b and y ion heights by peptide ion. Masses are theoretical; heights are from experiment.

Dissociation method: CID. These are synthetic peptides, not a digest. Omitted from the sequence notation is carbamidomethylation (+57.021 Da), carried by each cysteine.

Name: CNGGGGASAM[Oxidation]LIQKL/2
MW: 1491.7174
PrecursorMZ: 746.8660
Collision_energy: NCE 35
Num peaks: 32
260.197 39 y2
275.081 6 b2
332.102 3 b3
388.255 55 y3
389.124 19 b4
416.752 2 y7(2+)
460.268 2 y8(2+)
501.340 44 y4
503.167 6 b6
524.297 1 y10(2+)
552.808 7 y11(2+)
574.204 6 b7
581.318 4 y12(2+)
609.829 6 y13(2+)
614.424 32 y5
661.236 18 b8
666.851 5 y14(2+)
681.319 23 b14(2+)
732.273 13 b9
761.459 22 y6
832.496 35 y7
879.308 8 b10
919.528 60 y8
990.565 29 y9
992.392 24 b11
1047.587 21 y10
1104.608 78 y11
1105.476 100 b12
1161.630 15 y12
1218.651 18 y13
1233.535 78 b13
1361.630 1 b14

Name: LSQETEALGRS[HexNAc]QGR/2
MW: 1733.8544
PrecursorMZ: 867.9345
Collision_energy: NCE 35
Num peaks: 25
329.182 2 b3
360.199 7 y3
458.225 5 b4
524.281 71 y8(2+)
543.283 3 b10(2+)
559.272 3 b5
588.802 10 y9(2+)
639.326 100 y10(2+)
650.310 28 y4
688.315 6 b6
703.847 9 y11(2+)
752.368 3 b12(2+)
759.352 25 b7
806.411 5 y5
811.392 14 y13(2+)
872.436 3 b8
976.517 5 y7
1047.554 26 y8
1085.559 28 b10
1176.597 1 y9
1277.644 1 y10
1375.670 20 b11
1406.687 1 y11
1503.729 4 b12
1560.750 14 b13

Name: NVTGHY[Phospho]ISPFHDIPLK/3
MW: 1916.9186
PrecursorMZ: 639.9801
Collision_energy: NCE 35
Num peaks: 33
214.119 4 b2
315.166 2 b3
357.250 11 y3
361.713 6 y6(2+)
435.248 1 y7(2+)
470.334 10 y4
476.700 1 b8(2+)
483.774 17 y8(2+)
509.247 13 b5
525.226 3 b9(2+)
527.290 8 y9(2+)
583.832 3 y10(2+)
585.361 7 y5
598.760 2 b10(2+)
667.290 3 b11(2+)
705.347 5 y11(2+)
722.420 8 y6
724.803 16 b12(2+)
752.276 3 b6
773.876 7 y12(2+)
781.345 15 b13(2+)
802.387 21 y13(2+)
829.872 6 b14(2+)
852.911 100 y14(2+)
865.360 4 b7
869.488 3 y7
886.414 14 b15(2+)
902.445 2 y15(2+)
952.392 6 b8
966.541 6 y8
1053.573 4 y9
1166.657 2 y10
1196.514 2 b10

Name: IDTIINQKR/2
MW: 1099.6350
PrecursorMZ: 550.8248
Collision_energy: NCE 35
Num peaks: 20
175.119 45 y1
229.118 22 b2
273.161 3 y4(2+)
303.214 7 y2
330.166 36 b3
386.245 14 y6(2+)
431.272 11 y3
436.769 100 y7(2+)
443.250 25 b4
463.769 7 b8(2+)
494.283 94 y8(2+)
545.315 18 y4
556.334 3 b5
658.399 91 y5
670.377 5 b6
771.484 19 y6
798.436 5 b7
872.531 16 y7
926.531 12 b8
987.558 4 y8